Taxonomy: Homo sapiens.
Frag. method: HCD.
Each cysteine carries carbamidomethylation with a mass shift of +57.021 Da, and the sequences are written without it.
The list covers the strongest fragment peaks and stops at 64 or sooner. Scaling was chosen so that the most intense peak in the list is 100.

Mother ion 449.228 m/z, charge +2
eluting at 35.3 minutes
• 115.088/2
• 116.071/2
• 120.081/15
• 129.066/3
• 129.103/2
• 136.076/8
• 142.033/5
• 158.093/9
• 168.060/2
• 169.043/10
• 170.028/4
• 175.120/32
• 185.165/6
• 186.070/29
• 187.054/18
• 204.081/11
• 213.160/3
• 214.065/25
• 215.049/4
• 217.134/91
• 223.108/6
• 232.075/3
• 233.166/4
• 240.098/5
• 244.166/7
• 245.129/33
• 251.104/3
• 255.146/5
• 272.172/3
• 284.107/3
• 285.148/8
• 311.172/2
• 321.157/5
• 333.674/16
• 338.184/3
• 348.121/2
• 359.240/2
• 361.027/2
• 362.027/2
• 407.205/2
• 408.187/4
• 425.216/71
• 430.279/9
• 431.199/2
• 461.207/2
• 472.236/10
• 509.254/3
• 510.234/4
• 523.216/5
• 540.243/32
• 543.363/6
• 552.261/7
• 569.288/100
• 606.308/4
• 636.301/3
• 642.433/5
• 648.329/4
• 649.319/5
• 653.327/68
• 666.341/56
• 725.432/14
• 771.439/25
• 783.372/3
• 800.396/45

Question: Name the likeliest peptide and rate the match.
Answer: PFIDSYR 99%

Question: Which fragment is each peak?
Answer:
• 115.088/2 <?>
• 116.071/2 <?>
• 120.081/15 <imm F>
• 129.066/3 <?>
• 129.103/2 <?>
• 136.076/8 <imm Y>
• 142.033/5 <?>
• 158.093/9 <y1-NH3>
• 168.060/2 <?>
• 169.043/10 <?>
• 170.028/4 <?>
• 175.120/32 <y1>
• 185.165/6 <?>
• 186.070/29 <?>
• 187.054/18 <?>
• 204.081/11 <?>
• 213.160/3 <?>
• 214.065/25 <?>
• 215.049/4 <?>
• 217.134/91 <a2>
• 223.108/6 <internal SY-CO>
• 232.075/3 <?>
• 233.166/4 <?>
• 240.098/5 <?>
• 244.166/7 <?>
• 245.129/33 <b2>
• 251.104/3 <internal SY>
• 255.146/5 <?>
• 272.172/3 <?>
• 284.107/3 <?>
• 285.148/8 <?>
• 311.172/2 <?>
• 321.157/5 <y2-NH3>
• 333.674/16 <?>
• 338.184/3 <y2>
• 348.121/2 <?>
• 359.240/2 <?>
• 361.027/2 <?>
• 362.027/2 <?>
• 407.205/2 <y3-H2O>
• 408.187/4 <y3-NH3>
• 425.216/71 <y3>
• 430.279/9 <?>
• 431.199/2 <?>
• 461.207/2 <?>
• 472.236/10 <?>
• 509.254/3 <?>
• 510.234/4 <?>
• 523.216/5 <y4-NH3>
• 540.243/32 <y4>
• 543.363/6 <?>
• 552.261/7 <?>
• 569.288/100 <?>
• 606.308/4 <?>
• 636.301/3 <y5-NH3>
• 642.433/5 <?>
• 648.329/4 <?>
• 649.319/5 <?>
• 653.327/68 <y5>
• 666.341/56 <?>
• 725.432/14 <?>
• 771.439/25 <?>
• 783.372/3 <y6-NH3>
• 800.396/45 <y6>

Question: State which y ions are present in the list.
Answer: y1, y2, y3, y4, y5 and y6.

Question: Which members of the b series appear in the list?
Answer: b2.

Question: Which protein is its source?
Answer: DNA-(apurinic or apyrimidinic site) endonuclease 2 (APEX2, Q9UBZ4), residues 242 to 248.